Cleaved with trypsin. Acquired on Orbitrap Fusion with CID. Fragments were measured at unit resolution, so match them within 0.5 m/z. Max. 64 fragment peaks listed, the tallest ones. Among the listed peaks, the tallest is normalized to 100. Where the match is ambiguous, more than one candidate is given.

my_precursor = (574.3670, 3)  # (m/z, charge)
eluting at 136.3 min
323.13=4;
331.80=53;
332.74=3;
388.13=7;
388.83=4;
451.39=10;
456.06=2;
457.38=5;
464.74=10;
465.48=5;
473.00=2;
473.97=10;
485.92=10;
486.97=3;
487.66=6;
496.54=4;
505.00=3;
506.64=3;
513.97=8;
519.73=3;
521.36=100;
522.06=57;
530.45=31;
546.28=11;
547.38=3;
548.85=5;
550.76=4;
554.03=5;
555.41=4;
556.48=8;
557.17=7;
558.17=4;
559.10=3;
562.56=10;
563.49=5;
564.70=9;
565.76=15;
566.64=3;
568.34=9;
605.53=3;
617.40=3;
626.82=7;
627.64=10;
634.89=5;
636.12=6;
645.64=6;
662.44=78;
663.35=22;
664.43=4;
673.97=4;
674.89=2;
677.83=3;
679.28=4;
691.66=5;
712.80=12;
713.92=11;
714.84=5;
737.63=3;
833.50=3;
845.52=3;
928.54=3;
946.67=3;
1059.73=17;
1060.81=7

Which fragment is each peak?
mz,ion
331.80,y(3)(2+)
451.39,y(1)
464.74,b(6)-18(2+)
473.97,b(6)(2+)
521.36,b(7)-18(2+)
530.45,b(7)(2+)
617.40,a(3)
662.44,y(3)
663.35,y(3) isotope
845.52,b(5)
946.67,b(6)
1059.73,b(7)
1060.81,b(7) isotope

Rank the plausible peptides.
[TMTpro]-ILNSLTLPNK[TMTpro]
Probability correct: 99%

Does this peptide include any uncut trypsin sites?
Missed sites: 0.